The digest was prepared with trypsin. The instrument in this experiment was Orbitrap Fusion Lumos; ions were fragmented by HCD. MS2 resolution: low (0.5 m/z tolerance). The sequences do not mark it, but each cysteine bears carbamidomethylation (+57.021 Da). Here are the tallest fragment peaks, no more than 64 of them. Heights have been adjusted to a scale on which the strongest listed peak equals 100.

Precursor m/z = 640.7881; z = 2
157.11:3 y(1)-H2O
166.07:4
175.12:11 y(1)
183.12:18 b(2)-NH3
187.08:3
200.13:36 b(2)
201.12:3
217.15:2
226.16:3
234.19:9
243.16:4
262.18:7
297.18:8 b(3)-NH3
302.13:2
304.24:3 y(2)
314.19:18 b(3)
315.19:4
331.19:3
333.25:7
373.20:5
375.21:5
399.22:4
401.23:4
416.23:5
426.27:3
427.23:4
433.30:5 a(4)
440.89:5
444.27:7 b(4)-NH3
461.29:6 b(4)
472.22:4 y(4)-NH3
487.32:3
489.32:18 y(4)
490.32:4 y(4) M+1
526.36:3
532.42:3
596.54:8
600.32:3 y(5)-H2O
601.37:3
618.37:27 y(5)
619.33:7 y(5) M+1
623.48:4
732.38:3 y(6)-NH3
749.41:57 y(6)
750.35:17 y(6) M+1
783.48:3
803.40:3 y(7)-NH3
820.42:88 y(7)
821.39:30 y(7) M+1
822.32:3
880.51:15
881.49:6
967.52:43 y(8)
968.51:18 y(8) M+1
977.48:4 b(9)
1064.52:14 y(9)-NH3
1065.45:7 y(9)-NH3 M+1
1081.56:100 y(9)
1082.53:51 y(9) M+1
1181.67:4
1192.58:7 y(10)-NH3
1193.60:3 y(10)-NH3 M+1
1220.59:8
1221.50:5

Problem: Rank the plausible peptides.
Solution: AQNFAMENAER (prob. 99%)

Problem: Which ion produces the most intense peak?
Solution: m/z 1081.56 is identified as y(9), representing the last 9 residues (NFAMENAER), charge 1+.